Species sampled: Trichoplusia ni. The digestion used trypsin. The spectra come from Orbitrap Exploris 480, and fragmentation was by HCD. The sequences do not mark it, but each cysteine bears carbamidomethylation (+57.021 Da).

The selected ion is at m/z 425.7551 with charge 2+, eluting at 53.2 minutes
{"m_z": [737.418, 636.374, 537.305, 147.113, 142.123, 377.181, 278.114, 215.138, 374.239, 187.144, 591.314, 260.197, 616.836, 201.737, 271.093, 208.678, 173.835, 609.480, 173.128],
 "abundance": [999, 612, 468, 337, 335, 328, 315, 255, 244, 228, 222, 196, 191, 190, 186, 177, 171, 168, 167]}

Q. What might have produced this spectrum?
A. ITVYNLK
How sure: 0.99

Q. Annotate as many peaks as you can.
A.
  147.113 y1
  187.144 a2
  215.138 b2
  260.197 y2
  278.114 int(YN)
  374.239 y3
  377.181 int(VYN)
  537.305 y4
  591.314 b5
  636.374 y5
  737.418 y6

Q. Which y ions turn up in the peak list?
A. y1, y2, y3, y4, y5 and y6.

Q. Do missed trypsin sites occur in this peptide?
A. There are none.

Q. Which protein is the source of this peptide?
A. Periodic tryptophan protein 2 homolog (LOC113506819, A0A7E5WX98), residues 37 to 43.

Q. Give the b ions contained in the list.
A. b2 and b5.